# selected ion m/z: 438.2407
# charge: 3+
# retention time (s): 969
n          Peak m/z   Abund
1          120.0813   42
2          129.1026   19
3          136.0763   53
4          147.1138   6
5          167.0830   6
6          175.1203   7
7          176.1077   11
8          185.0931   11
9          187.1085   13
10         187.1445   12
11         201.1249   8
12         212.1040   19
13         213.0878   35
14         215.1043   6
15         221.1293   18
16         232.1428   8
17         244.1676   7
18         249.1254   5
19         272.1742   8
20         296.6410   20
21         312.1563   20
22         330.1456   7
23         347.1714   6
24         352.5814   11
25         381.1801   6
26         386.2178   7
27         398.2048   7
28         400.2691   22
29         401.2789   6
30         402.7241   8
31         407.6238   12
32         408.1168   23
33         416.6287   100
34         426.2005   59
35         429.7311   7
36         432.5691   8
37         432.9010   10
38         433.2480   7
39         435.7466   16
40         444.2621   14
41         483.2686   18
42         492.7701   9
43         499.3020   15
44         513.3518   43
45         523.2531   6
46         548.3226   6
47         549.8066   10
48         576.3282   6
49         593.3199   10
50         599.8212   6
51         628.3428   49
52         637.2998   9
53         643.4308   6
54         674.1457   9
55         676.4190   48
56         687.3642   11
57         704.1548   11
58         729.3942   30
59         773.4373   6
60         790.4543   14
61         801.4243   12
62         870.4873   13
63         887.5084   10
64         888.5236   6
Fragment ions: y1 +K = 147.1138, y2 +P = 244.1676, y3 +R = 400.2691, y4 +I = 513.3518, y5 +Y = 676.4190, y6 +N = 790.4543, y7 +P = 887.5084, y7^2+ = 444.2621, b2 +PD = 213.0878, b3 +V = 312.1563, b4 +N = 426.2005, b5 +P = 523.2531, b6 +N = 637.2998, y1-18 = 129.1026, y6-17 = 773.4373, y7-17 = 870.4873, y7-17^2+ = 435.7466, y8-17^2+ = 492.7701, y10-17^2+ = 599.8212, a2 = 185.0931, a4 = 398.2048, precursor-17^3+ = 432.5691, int DV-28 = 187.1085, int NP = 212.1040, int DV = 215.1043, Imm-Y = 136.0763, precursor-17^3+ isotope = 432.9010
First choice: PDVNPNYIRPK (0.99)
Modifications: none
Chemical formula: C59H93N17O17
Precursor mass error: +5.1 ppm
Bond coverage: 9 of 10
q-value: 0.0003
Cleavage: one end was not made by the enzyme
Order not shown by the fragments: P1-D2

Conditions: In terms of species, the sample is from Desulfofundulus sp. TPOSR. Sample details: strain: TPOSR (DSM 110707); genome: GCF_011393055.1; material: cells; treatment: lactate (20 mM) as electron donor; time: mid-exponential phase. Protein cleavage by trypsin. Fragment spectra were generated by HCD and measured on Orbitrap Exploris 480.